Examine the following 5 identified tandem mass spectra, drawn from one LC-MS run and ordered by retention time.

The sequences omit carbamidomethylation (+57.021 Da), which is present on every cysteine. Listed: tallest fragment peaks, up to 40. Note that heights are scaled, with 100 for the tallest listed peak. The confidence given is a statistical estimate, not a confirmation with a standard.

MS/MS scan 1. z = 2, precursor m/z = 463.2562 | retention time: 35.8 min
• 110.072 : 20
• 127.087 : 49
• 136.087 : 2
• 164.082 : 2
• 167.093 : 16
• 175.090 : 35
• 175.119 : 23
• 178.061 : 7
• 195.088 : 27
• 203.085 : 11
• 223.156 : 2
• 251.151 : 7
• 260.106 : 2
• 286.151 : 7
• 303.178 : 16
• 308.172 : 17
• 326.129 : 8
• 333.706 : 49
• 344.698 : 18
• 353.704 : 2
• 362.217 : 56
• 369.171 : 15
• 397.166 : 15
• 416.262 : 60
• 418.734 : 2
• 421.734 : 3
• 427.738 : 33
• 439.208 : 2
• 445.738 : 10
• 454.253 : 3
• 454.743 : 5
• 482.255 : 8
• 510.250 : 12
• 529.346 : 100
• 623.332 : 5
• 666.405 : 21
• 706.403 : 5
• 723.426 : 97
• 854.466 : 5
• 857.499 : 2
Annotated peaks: 175.12 -> y1 | 303.18 -> y2 | 416.26 -> y3 | 529.35 -> y4 | 666.41 -> y5 | 333.71 -> y5++ | 723.43 -> y6 | 362.22 -> y6++ | 854.47 -> y7 | 427.74 -> y7++ | 203.09 -> b2 | 260.11 -> b3 | 397.17 -> b4 | 510.25 -> b5 | 623.33 -> b6 | 286.15 -> y2-NH3 | 706.40 -> y6-NH3 | 353.70 -> y6-NH3++ | 175.09 -> a2 | 369.17 -> a4 | 482.26 -> a5 | 454.25 -> p-H2O++ | 454.74 -> p-NH3++ | 167.09 -> int(GH-CO) | 195.09 -> int(GH) | 223.16 -> int(HL-CO) | 251.15 -> int(HL) | 308.17 -> int(GHL) | 326.13 -> int(MGH) | 110.07 -> imm. H
Candidate sequences:
  AMGHLIQR (prob. 99%)
Molecular formula: C39H68N14O10S
Precursor mass error: +1.6 ppm
Protein's organism: Homo sapiens
Neutral mass: 924.498 Da

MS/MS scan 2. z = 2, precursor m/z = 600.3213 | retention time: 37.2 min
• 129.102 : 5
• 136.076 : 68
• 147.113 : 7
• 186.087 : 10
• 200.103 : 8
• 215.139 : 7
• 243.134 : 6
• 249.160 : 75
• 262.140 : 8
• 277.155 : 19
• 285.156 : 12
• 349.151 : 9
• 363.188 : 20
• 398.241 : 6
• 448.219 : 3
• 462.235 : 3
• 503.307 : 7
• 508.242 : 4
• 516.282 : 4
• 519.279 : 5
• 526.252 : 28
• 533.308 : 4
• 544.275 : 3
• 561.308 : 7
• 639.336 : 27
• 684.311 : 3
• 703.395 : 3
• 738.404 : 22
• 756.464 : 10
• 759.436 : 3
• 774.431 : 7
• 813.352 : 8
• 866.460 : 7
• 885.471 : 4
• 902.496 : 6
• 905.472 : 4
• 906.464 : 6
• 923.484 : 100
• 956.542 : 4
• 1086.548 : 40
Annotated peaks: 147.11 -> y1 | 262.14 -> y2 | 363.19 -> y3 | 526.25 -> y4 | 639.34 -> y5 | 738.40 -> y6 | 866.46 -> y7 | 923.48 -> y8 | 1086.55 -> y9 | 277.16 -> b2 | 462.24 -> b4 | 561.31 -> b5 | 129.10 -> y1-H2O | 508.24 -> y4-H2O | 905.47 -> y8-H2O | 906.46 -> y8-NH3 | 544.28 -> b5-NH3 | 249.16 -> a2 | 533.31 -> a5 | 186.09 -> int(GQ) | 285.16 -> int(GQV) | 349.15 -> int(YGQ) | 398.24 -> int(GQVL) | 448.22 -> int(YGQV) | 136.08 -> imm. Y
Candidate sequences:
  IYGQVLYTDK (prob. 99%)
Molecular formula: C56H86N12O17
Precursor mass error: +3.9 ppm
Protein's organism: Homo sapiens
Neutral mass: 1198.628 Da

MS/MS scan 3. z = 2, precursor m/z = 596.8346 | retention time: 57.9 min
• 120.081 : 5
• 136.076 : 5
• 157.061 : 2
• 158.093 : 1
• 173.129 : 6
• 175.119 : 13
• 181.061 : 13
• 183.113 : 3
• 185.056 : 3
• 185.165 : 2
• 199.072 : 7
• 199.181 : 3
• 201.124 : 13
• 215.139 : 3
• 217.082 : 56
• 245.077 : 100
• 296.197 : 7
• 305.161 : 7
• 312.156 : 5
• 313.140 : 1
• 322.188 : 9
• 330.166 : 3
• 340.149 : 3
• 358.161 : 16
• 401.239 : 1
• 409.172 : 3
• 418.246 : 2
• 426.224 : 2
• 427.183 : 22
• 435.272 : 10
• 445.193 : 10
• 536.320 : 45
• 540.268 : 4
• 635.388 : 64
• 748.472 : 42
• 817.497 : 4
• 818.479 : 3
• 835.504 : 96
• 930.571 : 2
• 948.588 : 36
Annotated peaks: 175.12 -> y1 | 322.19 -> y2 | 435.27 -> y3 | 536.32 -> y4 | 635.39 -> y5 | 748.47 -> y6 | 835.50 -> y7 | 948.59 -> y8 | 245.08 -> b2 | 358.16 -> b3 | 445.19 -> b4 | 158.09 -> y1-NH3 | 305.16 -> y2-NH3 | 418.25 -> y3-NH3 | 817.50 -> y7-H2O | 818.48 -> y7-NH3 | 930.57 -> y8-H2O | 340.15 -> b3-H2O | 427.18 -> b4-H2O | 540.27 -> b5-H2O | 217.08 -> a2 | 330.17 -> a3 | 173.13 -> int(LS-CO) | 183.11 -> int(LS-H2O) | 201.12 -> int(LS) | 215.14 -> int(TL) | 401.24 -> int(SLVT) | 120.08 -> imm. F
Candidate sequences:
  DELSLVTLFR (prob. 99%)
Molecular formula: C54H89N13O17
Precursor mass error: +3.9 ppm
Protein's organism: Homo sapiens
Neutral mass: 1191.655 Da

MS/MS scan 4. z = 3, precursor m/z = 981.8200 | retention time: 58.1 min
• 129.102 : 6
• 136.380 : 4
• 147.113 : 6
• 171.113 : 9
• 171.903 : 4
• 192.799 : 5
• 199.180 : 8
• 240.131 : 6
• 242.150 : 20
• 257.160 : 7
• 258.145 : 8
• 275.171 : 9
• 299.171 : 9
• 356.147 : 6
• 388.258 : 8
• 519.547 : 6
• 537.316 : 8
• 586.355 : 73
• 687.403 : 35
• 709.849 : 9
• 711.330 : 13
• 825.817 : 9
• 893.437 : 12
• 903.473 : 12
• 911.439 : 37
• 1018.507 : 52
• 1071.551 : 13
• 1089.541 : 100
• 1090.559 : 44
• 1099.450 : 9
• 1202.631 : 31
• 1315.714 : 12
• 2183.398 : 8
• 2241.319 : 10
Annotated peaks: 147.11 -> y1 | 275.17 -> y2 | 388.26 -> y3 | 586.36 -> y5 | 687.40 -> y6 | 903.47 -> y8 | 1018.51 -> y9 | 1089.54 -> y10 | 1202.63 -> y11 | 1315.71 -> y12 | 129.10 -> y1-H2O | 257.16 -> y2-H2O | 258.15 -> y2-NH3 | 242.15 -> int(LQ) | 356.15 -> int(PEE)
Candidate sequences:
  (carb)-VQGPEETVTQDCLQLIADSETPTIQK (prob. 90%)
Molecular formula: C123H203N33O48S
Precursor mass error: +6.9 ppm
Protein's organism: Homo sapiens
Neutral mass: 2942.438 Da

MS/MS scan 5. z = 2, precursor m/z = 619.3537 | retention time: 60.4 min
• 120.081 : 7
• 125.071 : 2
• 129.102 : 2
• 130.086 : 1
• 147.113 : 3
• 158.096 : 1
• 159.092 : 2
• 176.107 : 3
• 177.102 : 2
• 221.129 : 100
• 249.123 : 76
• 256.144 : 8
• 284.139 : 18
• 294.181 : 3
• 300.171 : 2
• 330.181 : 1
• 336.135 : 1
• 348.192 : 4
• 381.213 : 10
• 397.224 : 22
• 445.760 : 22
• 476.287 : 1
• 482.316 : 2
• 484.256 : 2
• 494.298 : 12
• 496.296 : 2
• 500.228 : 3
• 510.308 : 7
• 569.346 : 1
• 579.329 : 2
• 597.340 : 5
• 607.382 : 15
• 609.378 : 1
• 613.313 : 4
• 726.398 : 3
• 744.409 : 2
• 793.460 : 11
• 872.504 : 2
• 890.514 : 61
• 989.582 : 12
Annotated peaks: 147.11 -> y1 | 294.18 -> y2 | 381.21 -> y3 | 494.30 -> y4 | 607.38 -> y5 | 793.46 -> y6 | 890.51 -> y7 | 445.76 -> y7++ | 989.58 -> y8 | 249.12 -> b2 | 348.19 -> b3 | 744.41 -> b6 | 129.10 -> y1-H2O | 130.09 -> y1-NH3 | 476.29 -> y4-H2O | 872.50 -> y7-H2O | 330.18 -> b3-H2O | 613.31 -> b5-H2O | 726.40 -> b6-H2O | 221.13 -> a2 | 256.14 -> int(PW-CO) | 284.14 -> int(PW) | 300.17 -> int(WL) | 397.22 -> int(PWL) | 510.31 -> int(PWLL) | 597.34 -> int(PWLLS) | 120.08 -> imm. F | 159.09 -> imm. W
Candidate sequences:
  TFVPWLLSFK (prob. 99%)
Molecular formula: C64H92N12O13
Precursor mass error: +1.7 ppm
Protein's organism: Homo sapiens
Neutral mass: 1236.693 Da

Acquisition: The sample was prepared from Homo sapiens. Fragmentation was done with HCD.